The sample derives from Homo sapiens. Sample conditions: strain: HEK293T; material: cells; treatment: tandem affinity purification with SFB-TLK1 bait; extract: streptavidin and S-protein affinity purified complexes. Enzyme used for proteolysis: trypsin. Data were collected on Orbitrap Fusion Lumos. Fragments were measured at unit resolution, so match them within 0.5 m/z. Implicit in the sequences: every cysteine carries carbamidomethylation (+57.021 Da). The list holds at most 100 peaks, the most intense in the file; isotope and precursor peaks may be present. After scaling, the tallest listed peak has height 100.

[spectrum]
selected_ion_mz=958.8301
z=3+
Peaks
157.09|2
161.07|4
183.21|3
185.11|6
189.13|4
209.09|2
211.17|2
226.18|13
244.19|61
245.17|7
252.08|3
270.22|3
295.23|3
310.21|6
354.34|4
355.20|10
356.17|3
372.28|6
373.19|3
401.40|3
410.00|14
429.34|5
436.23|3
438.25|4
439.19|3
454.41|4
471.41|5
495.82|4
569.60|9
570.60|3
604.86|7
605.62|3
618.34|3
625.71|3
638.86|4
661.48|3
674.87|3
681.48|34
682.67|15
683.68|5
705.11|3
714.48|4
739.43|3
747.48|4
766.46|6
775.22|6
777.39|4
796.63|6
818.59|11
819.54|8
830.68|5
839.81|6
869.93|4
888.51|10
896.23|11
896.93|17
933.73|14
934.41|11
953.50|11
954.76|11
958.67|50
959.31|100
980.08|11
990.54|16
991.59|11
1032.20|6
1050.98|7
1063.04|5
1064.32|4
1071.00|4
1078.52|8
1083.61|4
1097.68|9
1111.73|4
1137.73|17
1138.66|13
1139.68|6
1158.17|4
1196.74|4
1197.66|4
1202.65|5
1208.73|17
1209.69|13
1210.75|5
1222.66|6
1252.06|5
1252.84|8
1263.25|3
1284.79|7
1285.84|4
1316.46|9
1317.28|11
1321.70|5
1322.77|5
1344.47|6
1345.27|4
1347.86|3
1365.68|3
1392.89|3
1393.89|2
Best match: STPSSSVRPNSPSPTALAFGDHPIVQPK
Match confidence: 0.99
Precursor error: +0.5 ppm
From protein: Serine/threonine-protein kinase tousled-like 1 (TLK1, Q9UKI8)
Taxon: Homo sapiens
Measured neutral mass: 2873.468 Da
Termini: one end was not made by the enzyme
Order taken from the database: S1-T2, P3-P12, P23-I24, P27-K28
What each peak is: 244.19 = y2, 372.28 = y3, 471.41 = y4, 681.48 = y6, 818.59 = y7, 410.00 = y7^2, 933.73 = y8, 990.54 = y9, 495.82 = y9^2, 1137.73 = y10, 569.60 = y10^2, 1208.73 = y11, 604.86 = y11^2, 661.48 = y12^2, 1392.89 = y13, 747.48 = y14^2, 839.81 = y16^2, 896.23 = y26^3, 189.13 = b2, 1197.66 = b12, 1284.79 = b13, 1097.68 = b22^2, 1202.65 = b24^2, 1316.46 = b26^2, 226.18 = y2-H2O, 354.34 = y3-H2O, 454.41 = y4-NH3, 830.68 = y16-H2O^2, 1083.61 = b11-NH3, 161.07 = a2, 618.34 = a7, 355.20 = b4-H2O or y3-NH3, 682.67 = y6 iso1, 991.59 = y9 iso1, 1138.66 = y10 iso1, 1209.69 = y11 iso1, 1285.84 = b13 iso1, 1393.89 = y13 iso1